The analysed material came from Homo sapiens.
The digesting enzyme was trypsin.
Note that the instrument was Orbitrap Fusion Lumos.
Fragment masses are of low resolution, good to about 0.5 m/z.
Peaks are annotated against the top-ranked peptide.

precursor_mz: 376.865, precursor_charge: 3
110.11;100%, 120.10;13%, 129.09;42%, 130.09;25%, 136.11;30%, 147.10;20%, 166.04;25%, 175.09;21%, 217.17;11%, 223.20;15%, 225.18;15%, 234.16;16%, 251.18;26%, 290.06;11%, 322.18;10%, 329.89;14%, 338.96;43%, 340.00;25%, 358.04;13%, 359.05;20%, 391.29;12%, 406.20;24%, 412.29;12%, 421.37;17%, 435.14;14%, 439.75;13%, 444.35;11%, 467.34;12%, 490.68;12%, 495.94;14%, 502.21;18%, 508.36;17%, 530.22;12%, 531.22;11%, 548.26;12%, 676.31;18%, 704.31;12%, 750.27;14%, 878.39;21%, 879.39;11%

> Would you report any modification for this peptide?
No.

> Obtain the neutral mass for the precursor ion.
1127.573 Da. Working: subtract the proton mass 1.00728 from the m/z, then multiply by 3.

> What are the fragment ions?
147.10 y1 +K; 391.29 y3 +PF; 676.31 y5 +ER; 338.96 y5^2+; 878.39 y7 +SD; 439.75 y7^2+; 508.36 y8^2+ +H; 251.18 b2 +IH; 129.09 y1-H2O; 435.14 b4-H2O; 223.20 a2; 110.11 immonium H; 120.10 immonium F; 879.39 y7 M+1

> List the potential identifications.
1. IHSDERPFK (confidence 99%)

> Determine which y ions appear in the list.
y1, y3, y5, y7 and y8.

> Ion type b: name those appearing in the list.
b2.